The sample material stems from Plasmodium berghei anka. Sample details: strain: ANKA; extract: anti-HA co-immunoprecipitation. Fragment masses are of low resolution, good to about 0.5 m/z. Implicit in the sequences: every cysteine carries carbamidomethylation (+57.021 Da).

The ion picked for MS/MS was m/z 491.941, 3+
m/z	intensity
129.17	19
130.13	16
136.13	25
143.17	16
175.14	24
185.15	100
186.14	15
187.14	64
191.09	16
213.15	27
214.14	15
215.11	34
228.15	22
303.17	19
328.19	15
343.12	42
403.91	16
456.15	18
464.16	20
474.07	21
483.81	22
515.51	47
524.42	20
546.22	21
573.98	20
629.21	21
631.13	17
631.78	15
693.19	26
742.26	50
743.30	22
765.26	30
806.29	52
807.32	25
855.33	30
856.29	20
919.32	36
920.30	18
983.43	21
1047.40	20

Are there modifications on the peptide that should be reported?
Yes: oxidation on M8.

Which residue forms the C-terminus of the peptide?
R (arginine).

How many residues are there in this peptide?
12 residues.

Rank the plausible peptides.
IVDVQILM(ox)NEKR (secure, 99%)

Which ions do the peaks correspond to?
175.14 -> y1; 185.15 -> a2; 213.15 -> b2; 303.17 -> y2; 328.19 -> b3; 403.91 -> y6++; 524.42 -> y8++; 546.22 -> y4; 573.98 -> y9++; 631.13 -> y10++; 693.19 -> y5; 806.29 -> y6; 807.32 -> y6 isotope; 919.32 -> y7; 920.30 -> y7 isotope; 1047.40 -> y8

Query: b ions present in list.
b2 and b3.

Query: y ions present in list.
y1, y2, y4, y5, y6, y7, y8, y9 and y10.

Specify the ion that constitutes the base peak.
The ion a2 gives the peak at m/z 185.15; it corresponds to the first 2 residues (IV), charge 1+, minus CO.

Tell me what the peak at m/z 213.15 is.
The peak at m/z 213.15 belongs to b2, i.e. the first 2 residues (IV), charge 1+.